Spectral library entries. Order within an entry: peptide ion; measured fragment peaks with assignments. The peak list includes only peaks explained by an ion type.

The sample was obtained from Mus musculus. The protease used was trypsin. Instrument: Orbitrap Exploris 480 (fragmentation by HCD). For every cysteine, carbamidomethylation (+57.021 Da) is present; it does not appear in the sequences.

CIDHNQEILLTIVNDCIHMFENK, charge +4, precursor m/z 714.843
1. 110.072(568) immonium H
2. 120.081(526) immonium F
3. 129.102(591) y1-H2O
4. 130.086(350) y1-NH3
5. 147.113(522) y1
6. 187.144(403) int. LT-CO
7. 215.140(490) int. LT
8. 227.174(224) int. IL
9. 261.156(893) y2
10. 449.180(661) b7^2
11. 505.724(655) b8^2
12. 537.266(300) y4
13. 562.265(227) b9^2
14. 654.281(490) y10^2
15. 703.806(812) y11^2
16. 710.345(246) prec-H2O^4
17. 760.352(338) y12^2
18. 805.377(472) y6
19. 810.883(714) y13^2
20. 867.427(237) y14^2
21. 897.355(1000) b7
22. 1010.447(901) b8
23. 1123.517(444) b9
24. 1307.547(262) y10
Posterior probability: 99%